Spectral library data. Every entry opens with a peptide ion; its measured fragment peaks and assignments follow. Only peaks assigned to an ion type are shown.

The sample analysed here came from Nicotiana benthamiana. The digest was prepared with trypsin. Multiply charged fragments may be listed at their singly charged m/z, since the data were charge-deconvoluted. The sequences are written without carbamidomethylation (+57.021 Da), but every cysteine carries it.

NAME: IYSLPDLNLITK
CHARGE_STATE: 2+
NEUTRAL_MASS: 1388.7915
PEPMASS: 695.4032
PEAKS
913.534; 100 (y(8))
1113.650; 41 (y(10))
249.160; 37 (a(2))
346.176; 33 (b(3)-H2O)
277.155; 26 (b(2))
136.076; 24 (immonium Y)
364.186; 24 (b(3))
1026.618; 10 (y(9))
553.297; 10 (internal PDLNL)
1276.715; 7 (y(11))
666.382; 7 (internal PDLNLI)
701.455; 7 (y(6))
459.260; 4 (b(4)-H2O)
173.128; 4 (internal SL-CO)
440.213; 4 (internal PDLN)
816.481; 4 (y(7))
251.103; 3 (internal YS)
588.371; 3 (y(5))
248.161; 3 (y(2))
201.123; 3 (internal SL)
147.113; 3 (y(1))
474.328; 3 (y(4))
341.218; 2 (internal LNL)
361.245; 2 (y(3))
326.171; 2 (internal LPD)
129.102; 2 (y(1)-H2O)
896.515; 2 (y(8)-NH3)
213.087; 1 (internal PD)
183.149; 1 (internal LP-CO)
895.525; 1 (y(8)-H2O)
211.144; 1 (internal LP)
228.134; 1 (internal LN)
ID confidence: 0.99

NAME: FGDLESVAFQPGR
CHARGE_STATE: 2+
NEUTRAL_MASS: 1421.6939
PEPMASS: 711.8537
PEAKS
861.457; 100 (y(8))
675.356; 90 (y(6))
990.499; 70 (y(9))
320.124; 67 (b(3))
329.193; 46 (y(3))
120.081; 40 (immonium F)
774.425; 34 (y(7))
604.320; 34 (y(5))
457.251; 17 (y(4))
405.213; 16 (a(4))
1103.582; 11 (y(10))
201.123; 11 (internal DL-CO)
175.119; 11 (y(1))
1275.632; 10 (y(12))
972.488; 9 (y(9)-H2O)
562.250; 8 (b(5))
205.097; 8 (b(2))
243.134; 8 (internal LE)
433.208; 6 (b(4))
1218.616; 6 (y(11))
286.138; 5 (internal GDL)
229.118; 5 (internal DL)
534.255; 5 (a(5))
312.165; 5 (y(3)-NH3)
226.118; 4 (internal QP)
415.181; 4 (internal GDLE)
101.071; 4 (immonium Q)
102.055; 4 (immonium E)
631.270; 4 (b(6)-H2O)
215.139; 3 (internal LE-CO)
649.280; 3 (b(6))
177.102; 3 (a(2))
730.340; 3 (b(7)-H2O)
258.145; 3 (internal SVA)
601.298; 3 (y(11)-NH3++)
544.239; 3 (b(5)-H2O)
217.082; 3 (internal ES)
240.134; 3 (internal SVA-H2O)
276.134; 2 (internal FQ)
248.139; 2 (internal FQ-CO)
801.377; 2 (b(8)-H2O)
187.107; 2 (internal SV)
358.160; 2 (internal DLE)
159.113; 2 (internal SV-CO)
748.344; 2 (b(7))
232.140; 2 (y(2))
439.241; 2 (y(4)-H2O)
819.383; 2 (b(8))
440.221; 2 (y(4)-NH3)
ID confidence: 0.99

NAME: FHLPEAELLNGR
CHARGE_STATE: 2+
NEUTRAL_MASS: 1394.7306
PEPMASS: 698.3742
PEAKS
998.525; 100 (y(9))
285.134; 56 (b(2))
398.218; 43 (b(3))
1111.609; 30 (y(10))
120.081; 7 (immonium F)
257.139; 6 (a(2))
110.071; 5 (immonium H)
183.149; 5 (internal LP-CO)
175.119; 5 (y(1))
211.144; 4 (internal LP)
772.429; 4 (y(7))
251.150; 3 (internal HL)
102.055; 3 (immonium E)
1248.665; 2 (y(11))
901.471; 2 (y(8))
572.349; 2 (y(5))
227.102; 2 (internal PE)
380.208; 2 (b(3)-H2O)
981.498; 2 (y(9)-NH3)
232.140; 1 (y(2))
223.155; 1 (internal HL-CO)
653.350; 1 (internal PEAELL)
701.389; 1 (y(6))
ID confidence: 0.99

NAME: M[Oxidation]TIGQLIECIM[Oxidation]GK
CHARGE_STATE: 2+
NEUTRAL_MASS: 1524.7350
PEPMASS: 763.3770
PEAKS
1164.573; 100 (y(10))
249.090; 77 (b(2))
866.410; 58 (y(7))
979.497; 50 (y(8))
1277.659; 47 (y(11))
753.326; 45 (y(6))
362.175; 31 (b(3))
1100.577; 31 (y(10)-CH4SO)
624.285; 30 (y(5))
129.102; 22 (y(1)-H2O)
199.181; 21 (internal LI-CO)
147.113; 21 (y(1))
221.095; 19 (a(2))
1107.559; 19 (y(9))
204.134; 18 (y(2))
351.170; 16 (y(3))
227.175; 15 (internal LI)
101.071; 14 (immonium Q)
318.147; 13 (internal IM[Oxidation]G)
344.164; 12 (b(3)-H2O)
231.080; 11 (b(2)-H2O)
215.139; 10 (internal TI)
1147.558; 10 (y(10)-NH3)
802.414; 9 (y(7)-CH4SO)
547.257; 9 (b(5))
299.172; 9 (internal IGQ)
187.144; 9 (internal TI-CO)
1213.660; 9 (y(11)-CH4SO)
689.326; 9 (y(6)-CH4SO)
185.092; 8 (b(2)-CH4SO)
197.129; 8 (internal TI-H2O)
660.339; 8 (b(6))
731.377; 8 (precursor-CH4SO++)
242.150; 8 (internal QL)
642.328; 7 (b(6)-H2O)
186.087; 7 (internal GQ)
419.195; 7 (b(4))
464.250; 6 (y(4))
243.134; 6 (internal IE)
915.492; 6 (y(8)-CH4SO)
130.086; 5 (y(1)-NH3)
400.256; 5 (y(4)-CH4SO)
1090.521; 5 (y(9)-NH3)
298.176; 5 (b(3)-CH4SO)
1158.556; 4 (b(10)-NH3)
355.198; 4 (b(4)-CH4SO)
ID confidence: 0.99